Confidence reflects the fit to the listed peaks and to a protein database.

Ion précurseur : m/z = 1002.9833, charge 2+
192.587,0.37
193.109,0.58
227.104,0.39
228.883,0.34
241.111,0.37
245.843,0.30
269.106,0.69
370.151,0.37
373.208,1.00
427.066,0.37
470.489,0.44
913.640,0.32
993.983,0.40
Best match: HMTVNTFEEITTDIPEK, 0.60
Annotation:
| m/z | ion |
|---|---|
| 227.104 | PE internal |
| 241.111 | a(2) |
| 269.106 | b(2) |
| 370.151 | b(3) |
| 373.208 | y(3) |
| 993.983 | precursor-H2O++ |

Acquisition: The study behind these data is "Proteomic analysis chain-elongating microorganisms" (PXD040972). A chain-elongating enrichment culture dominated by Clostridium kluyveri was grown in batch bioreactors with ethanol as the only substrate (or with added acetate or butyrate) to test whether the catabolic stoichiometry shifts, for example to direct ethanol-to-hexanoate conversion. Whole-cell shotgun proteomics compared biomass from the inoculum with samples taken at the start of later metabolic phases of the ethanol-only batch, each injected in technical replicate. The sample: organism: Clostridium kluyveri-dominated enrichment culture; material: cell pellet; medium: mineral medium. Protease used: trypsin. Instrument used: Q Exactive. Fragmentation used: HCD.